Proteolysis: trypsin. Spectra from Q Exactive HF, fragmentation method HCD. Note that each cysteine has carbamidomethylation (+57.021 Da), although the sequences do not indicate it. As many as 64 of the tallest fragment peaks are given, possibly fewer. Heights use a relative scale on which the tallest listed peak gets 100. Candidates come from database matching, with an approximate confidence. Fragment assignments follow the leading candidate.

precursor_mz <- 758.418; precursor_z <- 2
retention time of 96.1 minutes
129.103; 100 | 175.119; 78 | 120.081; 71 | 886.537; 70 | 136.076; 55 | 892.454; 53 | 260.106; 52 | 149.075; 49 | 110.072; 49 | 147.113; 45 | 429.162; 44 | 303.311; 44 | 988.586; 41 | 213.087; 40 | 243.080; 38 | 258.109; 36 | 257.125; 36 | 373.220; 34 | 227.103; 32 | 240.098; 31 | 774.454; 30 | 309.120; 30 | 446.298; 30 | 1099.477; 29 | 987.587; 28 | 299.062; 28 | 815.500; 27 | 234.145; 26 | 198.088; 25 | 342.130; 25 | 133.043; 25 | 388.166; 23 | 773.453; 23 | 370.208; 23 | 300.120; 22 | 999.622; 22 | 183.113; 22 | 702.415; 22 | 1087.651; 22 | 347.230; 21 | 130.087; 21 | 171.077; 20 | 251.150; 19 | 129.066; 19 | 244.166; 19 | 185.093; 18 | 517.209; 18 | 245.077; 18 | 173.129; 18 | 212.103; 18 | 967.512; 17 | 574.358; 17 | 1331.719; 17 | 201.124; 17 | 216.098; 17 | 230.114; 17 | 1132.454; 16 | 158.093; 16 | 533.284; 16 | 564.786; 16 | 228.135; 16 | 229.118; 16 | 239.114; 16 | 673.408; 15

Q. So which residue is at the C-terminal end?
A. Lysine, written K.

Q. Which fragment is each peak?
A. 147.113 y1 +K | 234.145 y2 +S | 347.230 y3 +L | 446.298 y4 +V | 574.358 y5 +Q | 702.415 y6 +Q | 815.500 y7 +L | 886.537 y8 +A | 999.622 y9 +I | 260.106 b2 +MQ | 388.166 b3 +Q | 517.209 b4 +E | 129.103 y1-H2O | 130.087 y1-NH3 | 243.080 b2-NH3 | 370.208 LQQ internal

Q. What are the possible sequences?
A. MQQEIALQQVLSK
P(correct): 99%

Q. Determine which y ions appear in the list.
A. y1, y2, y3, y4, y5, y6, y7, y8 and y9.

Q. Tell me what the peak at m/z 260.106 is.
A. m/z 260.106 = b2; the first 2 residues (MQ), charge 1+.